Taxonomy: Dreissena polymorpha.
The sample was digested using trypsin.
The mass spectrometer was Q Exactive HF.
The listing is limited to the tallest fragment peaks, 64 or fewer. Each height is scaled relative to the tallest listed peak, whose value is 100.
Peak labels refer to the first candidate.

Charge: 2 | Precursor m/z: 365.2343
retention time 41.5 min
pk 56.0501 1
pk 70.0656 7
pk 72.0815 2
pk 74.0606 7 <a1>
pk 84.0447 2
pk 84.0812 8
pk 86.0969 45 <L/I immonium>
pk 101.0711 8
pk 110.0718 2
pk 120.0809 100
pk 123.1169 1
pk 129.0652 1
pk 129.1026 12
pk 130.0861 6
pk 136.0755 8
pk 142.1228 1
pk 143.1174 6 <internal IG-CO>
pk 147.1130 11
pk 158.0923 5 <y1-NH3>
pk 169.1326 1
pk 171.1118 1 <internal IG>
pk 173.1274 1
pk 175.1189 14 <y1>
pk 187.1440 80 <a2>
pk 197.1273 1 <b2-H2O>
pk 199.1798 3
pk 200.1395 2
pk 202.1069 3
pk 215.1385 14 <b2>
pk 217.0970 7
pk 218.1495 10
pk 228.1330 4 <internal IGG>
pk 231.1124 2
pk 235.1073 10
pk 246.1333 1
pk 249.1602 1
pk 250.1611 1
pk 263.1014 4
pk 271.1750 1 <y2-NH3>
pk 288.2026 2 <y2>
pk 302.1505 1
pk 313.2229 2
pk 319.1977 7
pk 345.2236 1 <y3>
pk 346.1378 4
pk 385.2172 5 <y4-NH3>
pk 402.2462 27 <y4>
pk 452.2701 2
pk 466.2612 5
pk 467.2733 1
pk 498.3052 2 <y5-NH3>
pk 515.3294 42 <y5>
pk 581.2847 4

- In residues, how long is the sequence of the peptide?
  The peptide is 7 residues long.

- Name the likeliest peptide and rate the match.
  TLIGGIR - confident

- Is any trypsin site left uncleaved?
  There are none.

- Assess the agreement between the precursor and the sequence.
  The expected m/z is 365.2345, making the error -0.6 ppm.